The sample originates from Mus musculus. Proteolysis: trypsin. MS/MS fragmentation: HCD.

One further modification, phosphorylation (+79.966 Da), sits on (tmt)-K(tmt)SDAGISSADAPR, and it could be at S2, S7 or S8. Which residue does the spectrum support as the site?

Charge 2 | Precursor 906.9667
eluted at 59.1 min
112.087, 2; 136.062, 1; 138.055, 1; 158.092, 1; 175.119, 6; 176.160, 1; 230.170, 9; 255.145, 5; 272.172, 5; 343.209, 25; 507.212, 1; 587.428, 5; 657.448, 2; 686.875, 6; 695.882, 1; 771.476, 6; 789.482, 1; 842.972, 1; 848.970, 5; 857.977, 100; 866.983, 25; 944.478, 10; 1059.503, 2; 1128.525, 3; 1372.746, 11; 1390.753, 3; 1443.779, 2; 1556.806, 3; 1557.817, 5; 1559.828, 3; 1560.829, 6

y10 at 944.478 and y11 at 1059.503: consistent with S2, not with S7. y10 at 944.478 and y11 at 1059.503 can be matched with the modification on S2, but not with it on S8. Modified at S2: (tmt)-K(tmt)S(ph)DAGISSADAPR.

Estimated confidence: 0.98
Labelled peaks: y1 = 175.119; y2 = 272.172; y3 = 343.209; y10 = 944.478; y11 = 1059.503; b1 = 587.428; y1-NH3 = 158.092; y2-NH3 = 255.145; y12-H3PO4 = 1128.525; b3-H3PO4 = 771.476; b10-H3PO4 = 1372.746; b10-H3PO4++ = 686.875; b11-H3PO4 = 1443.779; p-H3PO4++ = 857.977; imm. R-NH3 = 112.087; cleaved tag = 230.170